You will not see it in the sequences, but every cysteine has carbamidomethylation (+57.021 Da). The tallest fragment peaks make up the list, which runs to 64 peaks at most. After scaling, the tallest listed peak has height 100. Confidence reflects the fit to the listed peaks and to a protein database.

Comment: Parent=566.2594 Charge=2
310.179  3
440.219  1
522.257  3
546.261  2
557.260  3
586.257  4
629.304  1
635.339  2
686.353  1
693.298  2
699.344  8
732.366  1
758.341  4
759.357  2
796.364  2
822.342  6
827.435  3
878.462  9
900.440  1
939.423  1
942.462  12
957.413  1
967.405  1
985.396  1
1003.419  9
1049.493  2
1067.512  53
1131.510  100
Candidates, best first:
* [Acetyl]-M[Oxidation]DKLM[Oxidation]EYK | 99%
Modifications: acetylation on the N-terminus, oxidation on M1 and oxidation on M5; Chemical formula: C48H78N10O17S2; Backbone bonds with an ion: 7 of 7; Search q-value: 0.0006
Fragment assignments: {"310.18": "y2+", "522.26": "y4-CH4SO+", "546.26": "b4+", "557.26": "precursor-H2O++", "586.26": "y4+", "629.30": "b5-CH4SO+", "635.34": "y5-CH4SO+", "693.30": "b5+", "699.34": "y5+", "758.34": "b6-CH4SO+", "822.34": "b6+", "827.44": "y6+", "878.46": "y7-CH4SO+", "942.46": "y7+", "957.41": "a7+", "967.41": "b7-H2O+", "985.40": "b7+", "1131.51": "precursor+"}

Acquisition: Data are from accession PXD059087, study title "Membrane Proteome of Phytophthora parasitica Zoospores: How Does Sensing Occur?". The sample derives from Phytophthora nicotianae. Flagella and cell bodies separated, membrane proteins enriched (Mem-PER kit), SDS-PAGE gel bands trypsin-digested, C18 desalted; nanoElute C18 Aurora column, timsTOF Pro, positive DDA-PASEF, PEAKS label-free quantification. The proteins were cleaved with trypsin. The mass spectrometer used for acquisition was timsTOF Pro.